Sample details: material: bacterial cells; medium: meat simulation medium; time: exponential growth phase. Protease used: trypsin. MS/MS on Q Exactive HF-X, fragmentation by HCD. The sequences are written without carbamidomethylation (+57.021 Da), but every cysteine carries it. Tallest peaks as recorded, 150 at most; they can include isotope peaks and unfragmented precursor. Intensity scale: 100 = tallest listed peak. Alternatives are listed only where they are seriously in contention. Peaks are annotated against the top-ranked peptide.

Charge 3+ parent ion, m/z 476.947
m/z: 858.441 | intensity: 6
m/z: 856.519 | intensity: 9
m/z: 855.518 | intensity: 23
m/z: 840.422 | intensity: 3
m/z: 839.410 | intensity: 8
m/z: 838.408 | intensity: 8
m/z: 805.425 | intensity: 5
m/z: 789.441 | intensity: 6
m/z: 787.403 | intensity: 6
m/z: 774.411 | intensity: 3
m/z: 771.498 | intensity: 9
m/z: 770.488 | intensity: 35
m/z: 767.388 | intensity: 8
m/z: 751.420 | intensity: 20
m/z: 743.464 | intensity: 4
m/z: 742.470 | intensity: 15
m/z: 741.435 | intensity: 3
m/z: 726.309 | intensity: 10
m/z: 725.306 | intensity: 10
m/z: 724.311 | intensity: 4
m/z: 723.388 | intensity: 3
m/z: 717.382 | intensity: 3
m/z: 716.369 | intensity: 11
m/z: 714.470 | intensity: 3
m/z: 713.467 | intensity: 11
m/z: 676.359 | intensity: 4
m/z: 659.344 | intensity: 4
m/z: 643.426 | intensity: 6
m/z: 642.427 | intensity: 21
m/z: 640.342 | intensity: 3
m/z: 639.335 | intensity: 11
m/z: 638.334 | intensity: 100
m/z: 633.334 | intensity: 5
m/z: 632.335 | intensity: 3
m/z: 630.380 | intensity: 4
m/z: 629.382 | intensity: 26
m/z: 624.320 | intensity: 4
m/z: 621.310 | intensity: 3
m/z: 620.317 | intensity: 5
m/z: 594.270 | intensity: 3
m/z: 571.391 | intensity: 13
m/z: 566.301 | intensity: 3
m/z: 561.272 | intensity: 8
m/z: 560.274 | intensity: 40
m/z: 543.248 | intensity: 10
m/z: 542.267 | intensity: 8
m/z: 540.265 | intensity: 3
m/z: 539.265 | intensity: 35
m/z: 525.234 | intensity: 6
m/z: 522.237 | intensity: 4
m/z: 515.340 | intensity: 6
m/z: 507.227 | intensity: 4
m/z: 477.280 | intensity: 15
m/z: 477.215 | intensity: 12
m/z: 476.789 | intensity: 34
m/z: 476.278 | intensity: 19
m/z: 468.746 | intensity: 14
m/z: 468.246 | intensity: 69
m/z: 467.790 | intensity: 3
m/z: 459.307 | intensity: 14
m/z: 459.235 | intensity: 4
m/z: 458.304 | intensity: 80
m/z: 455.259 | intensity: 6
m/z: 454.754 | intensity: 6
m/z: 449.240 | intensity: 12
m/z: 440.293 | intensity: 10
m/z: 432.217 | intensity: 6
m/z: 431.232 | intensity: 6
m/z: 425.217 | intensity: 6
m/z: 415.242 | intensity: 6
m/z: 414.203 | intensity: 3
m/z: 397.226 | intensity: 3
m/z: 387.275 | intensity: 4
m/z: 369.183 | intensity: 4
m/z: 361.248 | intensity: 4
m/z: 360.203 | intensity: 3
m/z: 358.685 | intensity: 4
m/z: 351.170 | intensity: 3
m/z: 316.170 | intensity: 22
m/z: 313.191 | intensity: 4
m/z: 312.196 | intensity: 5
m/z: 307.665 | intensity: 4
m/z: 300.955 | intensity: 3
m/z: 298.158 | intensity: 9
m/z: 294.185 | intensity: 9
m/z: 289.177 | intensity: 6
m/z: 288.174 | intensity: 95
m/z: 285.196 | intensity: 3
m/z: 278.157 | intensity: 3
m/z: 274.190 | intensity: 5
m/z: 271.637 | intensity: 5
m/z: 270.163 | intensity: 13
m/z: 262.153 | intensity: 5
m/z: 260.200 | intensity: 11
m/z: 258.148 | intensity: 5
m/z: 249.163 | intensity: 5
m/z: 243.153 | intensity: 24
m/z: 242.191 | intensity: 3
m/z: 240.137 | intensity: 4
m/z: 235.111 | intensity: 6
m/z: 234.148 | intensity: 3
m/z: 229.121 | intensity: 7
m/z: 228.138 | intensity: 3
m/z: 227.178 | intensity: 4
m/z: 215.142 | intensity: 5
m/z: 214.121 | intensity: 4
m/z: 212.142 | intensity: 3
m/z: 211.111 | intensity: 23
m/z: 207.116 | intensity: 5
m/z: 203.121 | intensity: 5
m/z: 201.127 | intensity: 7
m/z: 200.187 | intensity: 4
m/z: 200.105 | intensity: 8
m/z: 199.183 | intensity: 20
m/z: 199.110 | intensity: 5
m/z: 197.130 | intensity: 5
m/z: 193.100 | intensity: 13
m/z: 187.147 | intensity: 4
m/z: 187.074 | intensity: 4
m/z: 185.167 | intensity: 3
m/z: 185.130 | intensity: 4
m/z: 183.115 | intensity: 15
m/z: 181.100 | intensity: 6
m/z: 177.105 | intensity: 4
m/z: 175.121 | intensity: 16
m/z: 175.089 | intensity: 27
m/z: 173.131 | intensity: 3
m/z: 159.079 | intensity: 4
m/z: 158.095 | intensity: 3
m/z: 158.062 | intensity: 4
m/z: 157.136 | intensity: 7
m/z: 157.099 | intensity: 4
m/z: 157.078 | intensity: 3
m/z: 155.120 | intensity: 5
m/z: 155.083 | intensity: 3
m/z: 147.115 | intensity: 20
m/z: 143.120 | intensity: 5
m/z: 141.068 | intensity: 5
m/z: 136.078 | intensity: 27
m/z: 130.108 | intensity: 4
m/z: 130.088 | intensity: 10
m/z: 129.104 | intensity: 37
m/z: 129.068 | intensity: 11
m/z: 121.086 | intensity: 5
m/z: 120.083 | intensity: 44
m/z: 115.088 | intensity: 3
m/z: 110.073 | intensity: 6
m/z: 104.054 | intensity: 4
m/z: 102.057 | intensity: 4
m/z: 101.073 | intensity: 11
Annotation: 147.115 [y1 +K], 260.200 [y2 +L], 361.248 [y3 +T], 458.304 [y4 +P], 571.391 [y5 +I], 642.427 [y6 +A], 713.467 [y7 +A], 770.488 [y8 +G], 258.148 [b2 +KE], 432.217 [b4 +SS], 560.274 [b5 +Q], 659.344 [b6 +V], 716.369 [b7 +G], 358.685 [b7^2], 787.403 [b8 +A], 858.441 [b9 +A], 129.104 [y1-H2O], 130.088 [y1-NH3], 242.191 [y2-H2O], 440.293 [y4-H2O], 240.137 [b2-H2O], 414.203 [b4-H2O], 542.267 [b5-H2O], 543.248 [b5-NH3], 271.637 [b5-H2O^2], 200.105 [int GAA], 228.138 [int VGA], 294.185 [int IPT-H2O], 312.196 [int IPT], 313.191 [int GAAI], 101.073 [imm. Q], 102.057 [imm. E], 130.108 [y1-H2O+i], 459.307 [y4+i], 561.272 [b5+i], 643.426 [y6+i], 714.470 [y7+i], 771.498 [y8+i]
First choice: KESSQVGAAIPTLK - 99%
Modifications: none | Elemental formula: C62H109N17O21 | Share of listed intensity explained: 28% | Neutral mass: 1427.819 Da